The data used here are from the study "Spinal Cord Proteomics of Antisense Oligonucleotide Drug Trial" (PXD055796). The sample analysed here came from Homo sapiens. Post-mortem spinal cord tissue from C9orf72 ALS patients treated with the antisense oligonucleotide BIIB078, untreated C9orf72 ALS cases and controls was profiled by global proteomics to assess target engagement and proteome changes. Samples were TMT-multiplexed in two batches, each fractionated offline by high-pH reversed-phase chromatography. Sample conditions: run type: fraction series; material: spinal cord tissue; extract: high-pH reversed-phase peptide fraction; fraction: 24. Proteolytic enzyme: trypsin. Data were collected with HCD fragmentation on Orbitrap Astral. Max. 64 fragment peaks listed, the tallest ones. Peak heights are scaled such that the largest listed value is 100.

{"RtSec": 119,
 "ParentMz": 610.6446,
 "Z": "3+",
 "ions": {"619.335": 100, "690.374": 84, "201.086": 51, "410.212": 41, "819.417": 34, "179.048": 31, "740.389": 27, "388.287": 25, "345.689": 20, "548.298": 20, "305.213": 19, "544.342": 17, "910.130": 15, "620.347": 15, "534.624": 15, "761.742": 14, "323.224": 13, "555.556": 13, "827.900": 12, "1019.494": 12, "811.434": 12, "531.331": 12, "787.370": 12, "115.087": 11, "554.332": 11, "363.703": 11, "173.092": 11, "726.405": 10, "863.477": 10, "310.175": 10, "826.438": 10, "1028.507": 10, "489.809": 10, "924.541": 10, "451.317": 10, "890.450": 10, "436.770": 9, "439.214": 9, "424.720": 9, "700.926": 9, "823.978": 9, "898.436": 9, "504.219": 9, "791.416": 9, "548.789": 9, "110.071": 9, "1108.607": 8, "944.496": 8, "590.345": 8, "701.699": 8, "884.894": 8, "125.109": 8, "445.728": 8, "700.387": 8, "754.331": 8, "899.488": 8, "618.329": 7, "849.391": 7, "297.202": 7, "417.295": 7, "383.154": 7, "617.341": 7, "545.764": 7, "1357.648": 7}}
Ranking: {"(+304.21)-GGEAAEAEAEK(+304.21)C(+57.02)": "99%"}
PTMs: a TMTpro tag on the N-terminus, a TMTpro tag on K11 and carbamidomethylation on C12
Chemical formula: C63[13C]14H126N16[15N]4O28S
Precursor error: -0.1 ppm
Share of listed intensity explained: 38%
Backbone bonds with an ion: 8 of 11
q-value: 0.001
Protein: Metallothionein-3 (MT3, P25713)
Cleavage: one end was not made by the enzyme
Ion assignments: y1+ (179.048); y3+ (740.389); y4+ (811.434); b3+ (548.298); b4+ (619.335); b5+ (690.374); b6+ (819.417); b7+ (890.450); b8+ (1019.494); b11++ (826.438); a6+ (791.416); tag ion (305.213)